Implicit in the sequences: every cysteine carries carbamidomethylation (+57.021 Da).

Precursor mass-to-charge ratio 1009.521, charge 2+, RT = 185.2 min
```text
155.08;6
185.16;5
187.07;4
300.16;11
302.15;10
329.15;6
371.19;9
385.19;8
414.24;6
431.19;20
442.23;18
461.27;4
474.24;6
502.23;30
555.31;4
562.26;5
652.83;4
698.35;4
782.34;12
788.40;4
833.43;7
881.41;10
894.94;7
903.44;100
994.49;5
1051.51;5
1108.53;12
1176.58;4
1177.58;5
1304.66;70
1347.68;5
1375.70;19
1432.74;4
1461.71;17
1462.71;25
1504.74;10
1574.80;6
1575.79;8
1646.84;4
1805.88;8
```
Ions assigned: none made
Peptide call: no peptide assigned
Precursor neutral mass: 2017.027 Da

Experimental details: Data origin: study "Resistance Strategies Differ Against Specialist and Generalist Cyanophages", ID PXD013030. Recorded for this sample: organism: Synechococcus; treatment: cyanophage infection. The protease used was trypsin. Fragmentation: HCD; instrument: Q Exactive.